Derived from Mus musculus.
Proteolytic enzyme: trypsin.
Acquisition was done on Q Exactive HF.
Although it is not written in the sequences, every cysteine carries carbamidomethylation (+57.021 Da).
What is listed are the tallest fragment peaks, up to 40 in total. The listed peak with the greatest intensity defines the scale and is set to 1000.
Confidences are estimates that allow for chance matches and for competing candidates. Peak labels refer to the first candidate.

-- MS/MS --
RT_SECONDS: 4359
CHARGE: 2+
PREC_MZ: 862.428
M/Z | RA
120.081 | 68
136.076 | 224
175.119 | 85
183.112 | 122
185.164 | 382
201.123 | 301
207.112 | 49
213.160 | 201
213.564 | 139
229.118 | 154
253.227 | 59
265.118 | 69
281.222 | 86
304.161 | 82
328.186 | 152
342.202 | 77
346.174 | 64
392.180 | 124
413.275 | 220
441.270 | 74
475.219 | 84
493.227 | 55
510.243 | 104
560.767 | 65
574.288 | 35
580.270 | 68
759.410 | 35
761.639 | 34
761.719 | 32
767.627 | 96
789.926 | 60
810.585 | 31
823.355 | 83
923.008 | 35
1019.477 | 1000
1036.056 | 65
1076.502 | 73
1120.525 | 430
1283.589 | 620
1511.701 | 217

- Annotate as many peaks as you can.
  m/z 120.081: imm(F)
m/z 136.076: imm(Y)
m/z 175.119: y1
m/z 185.164: a2
m/z 201.123: int LN[Deamidated]-CO
m/z 213.160: b2
m/z 229.118: int LN[Deamidated]
m/z 265.118: int YT
m/z 304.161: y2
m/z 328.186: b3
m/z 342.202: int LN[Deamidated]L
m/z 392.180: int N[Deamidated]LY
m/z 413.275: a4
m/z 441.270: b4
m/z 493.227: int N[Deamidated]LYT
m/z 510.243: y8^2
m/z 560.767: y9^2
m/z 580.270: y4
m/z 823.355: y6
m/z 1019.477: y8
m/z 1120.525: y9
m/z 1283.589: y10
m/z 1511.701: y12

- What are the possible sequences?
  {"VLN[Deamidated]LYTPVNEFEER": "99%"}

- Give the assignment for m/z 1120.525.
  Identity of m/z 1120.525: y9 - the last 9 residues (TPVNEFEER), charge 1+.

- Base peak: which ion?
  m/z 1019.477 is due to y8, that is, the last 8 residues (PVNEFEER), charge 1+.

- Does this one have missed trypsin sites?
  No site was missed.